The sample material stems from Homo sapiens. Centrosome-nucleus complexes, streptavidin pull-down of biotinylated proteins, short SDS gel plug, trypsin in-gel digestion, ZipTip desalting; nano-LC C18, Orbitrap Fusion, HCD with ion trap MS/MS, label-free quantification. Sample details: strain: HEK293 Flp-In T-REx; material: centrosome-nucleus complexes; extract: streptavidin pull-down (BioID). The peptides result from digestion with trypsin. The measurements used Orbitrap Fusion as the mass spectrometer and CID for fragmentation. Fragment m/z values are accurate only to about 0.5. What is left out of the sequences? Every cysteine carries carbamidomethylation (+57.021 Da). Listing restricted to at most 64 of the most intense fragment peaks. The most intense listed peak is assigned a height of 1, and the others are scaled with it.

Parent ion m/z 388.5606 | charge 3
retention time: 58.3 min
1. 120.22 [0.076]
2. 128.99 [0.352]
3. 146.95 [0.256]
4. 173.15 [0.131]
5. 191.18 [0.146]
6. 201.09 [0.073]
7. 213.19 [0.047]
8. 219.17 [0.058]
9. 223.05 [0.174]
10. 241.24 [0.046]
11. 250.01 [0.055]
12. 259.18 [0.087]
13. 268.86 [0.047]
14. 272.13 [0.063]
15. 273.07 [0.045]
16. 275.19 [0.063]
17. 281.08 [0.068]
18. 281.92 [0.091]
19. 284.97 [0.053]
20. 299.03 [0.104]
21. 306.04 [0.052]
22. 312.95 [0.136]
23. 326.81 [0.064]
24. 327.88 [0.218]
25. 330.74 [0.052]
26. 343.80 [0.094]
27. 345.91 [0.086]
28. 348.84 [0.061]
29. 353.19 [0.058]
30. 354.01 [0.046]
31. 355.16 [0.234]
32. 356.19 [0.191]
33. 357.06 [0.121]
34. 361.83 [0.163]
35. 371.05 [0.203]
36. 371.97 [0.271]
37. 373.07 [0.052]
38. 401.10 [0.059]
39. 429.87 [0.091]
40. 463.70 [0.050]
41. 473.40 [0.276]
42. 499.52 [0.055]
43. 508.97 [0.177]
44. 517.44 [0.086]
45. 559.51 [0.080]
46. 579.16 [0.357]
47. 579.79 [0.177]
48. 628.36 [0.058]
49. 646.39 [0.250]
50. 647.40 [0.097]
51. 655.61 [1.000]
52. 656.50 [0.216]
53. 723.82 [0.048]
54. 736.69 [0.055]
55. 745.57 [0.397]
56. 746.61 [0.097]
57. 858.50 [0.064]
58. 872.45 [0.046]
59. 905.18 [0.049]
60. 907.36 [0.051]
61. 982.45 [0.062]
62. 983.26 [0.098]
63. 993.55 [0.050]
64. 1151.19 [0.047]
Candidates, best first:
* FASLVEELKK - 0.99
Mods: none
Chemical formula: C54H90N12O16
Theoretical neutral mass: 1162.6598 Da
Share of listed intensity explained: 31%
Organism: Homo sapiens
Order not fixed by the main ion series: E7-L8
Labelled peaks:
* 146.95 = y1 +K
* 275.19 = y2 +K
* 517.44 = y4 +EL
* 259.18 = y4^2
* 646.39 = y5 +E
* 745.57 = y6 +V
* 858.50 = y7 +L
* 429.87 = y7^2
* 473.40 = y8^2 +S
* 508.97 = y9^2 +A
* 219.17 = b2 +FA
* 306.04 = b3 +S
* 128.99 = y1-18
* 628.36 = y5-18
* 201.09 = b2-18
* 191.18 = a2
* 746.61 = y6 13C